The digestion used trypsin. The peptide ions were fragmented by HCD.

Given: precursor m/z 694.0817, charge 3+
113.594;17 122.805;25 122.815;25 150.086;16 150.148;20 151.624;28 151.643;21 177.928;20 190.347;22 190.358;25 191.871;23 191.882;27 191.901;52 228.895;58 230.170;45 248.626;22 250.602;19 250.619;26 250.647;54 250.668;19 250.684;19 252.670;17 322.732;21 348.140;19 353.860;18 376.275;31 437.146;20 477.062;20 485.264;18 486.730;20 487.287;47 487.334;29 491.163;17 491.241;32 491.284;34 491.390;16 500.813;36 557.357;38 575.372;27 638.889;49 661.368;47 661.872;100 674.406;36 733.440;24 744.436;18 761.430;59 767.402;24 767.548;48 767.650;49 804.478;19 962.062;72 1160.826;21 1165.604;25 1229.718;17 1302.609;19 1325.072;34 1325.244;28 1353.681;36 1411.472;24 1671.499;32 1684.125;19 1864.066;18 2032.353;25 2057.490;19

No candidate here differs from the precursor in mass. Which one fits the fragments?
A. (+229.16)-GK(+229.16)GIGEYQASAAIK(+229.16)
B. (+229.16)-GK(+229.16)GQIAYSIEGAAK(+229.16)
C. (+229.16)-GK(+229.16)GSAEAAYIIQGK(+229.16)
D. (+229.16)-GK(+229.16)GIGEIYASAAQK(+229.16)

It's D: (+229.16)-GK(+229.16)GIGEIYASAAQK(+229.16).

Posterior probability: 99%
Annotated peaks:
- 376.275: y1
- 252.670: y2++
- 575.372: y3
- 733.440: y5
- 804.478: y6
- 322.732: b2++
- 500.813: b6++
- 557.357: b7++
- 638.889: b8++
- 674.406: b9++
- 744.436: b11-H2O++
- 230.170: whole tag